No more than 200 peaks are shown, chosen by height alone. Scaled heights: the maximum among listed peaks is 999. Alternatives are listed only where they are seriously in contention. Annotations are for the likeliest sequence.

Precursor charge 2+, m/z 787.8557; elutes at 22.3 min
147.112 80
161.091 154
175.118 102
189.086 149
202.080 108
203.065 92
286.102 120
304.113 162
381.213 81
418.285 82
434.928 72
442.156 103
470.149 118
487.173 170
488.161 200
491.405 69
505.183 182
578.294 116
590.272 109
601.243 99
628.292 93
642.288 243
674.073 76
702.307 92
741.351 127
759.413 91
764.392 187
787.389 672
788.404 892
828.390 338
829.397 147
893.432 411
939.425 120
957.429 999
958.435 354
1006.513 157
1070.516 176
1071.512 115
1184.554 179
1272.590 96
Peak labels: 147.112 y1+, 161.091 a2+, 189.086 b2+, 202.080 int(SN), 203.065 int(SD), 286.102 b3-H2O+, 304.113 b3+, 381.213 y3+, 487.173 b5-H2O+, 488.161 b5-NH3+, 505.183 b5+, 578.294 y5-CH4SO+, 601.243 b6-NH3+, 642.288 y5+, 741.351 y6+, 764.392 y7-CH4SO+, 828.390 y7+, 829.397 y7+ isotope, 893.432 y8-CH4SO+, 939.425 y8-H2O+, 957.429 y8+, 958.435 y8+ isotope, 1006.513 y9-CH4SO+, 1070.516 y9+, 1071.512 y9+ isotope, 1184.554 y10+
Top hit: TSDSNIESVNM[+15.9949]AYK
Posterior probability: 0.99
Molecular formula: C64H103N17O27S
Theoretical neutral mass: 1573.6930 Da
Precursor mass error: +2.4 ppm
Share of listed intensity explained: 66%
Cleavages seen: 10 of 13
From protein: Piwi domain-containing protein (ppw-2, Q9N585)
Species: Caenorhabditis elegans
Neutral mass: 1573.697 Da

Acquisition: The material is from Caenorhabditis elegans. Experimental condition: material: embryos; treatment: heat stress (26 °C); extract: GFP-Trap immunoprecipitation. Protease for the digest: trypsin. MS instrument: Orbitrap Exploris 480 | fragmentation: HCD.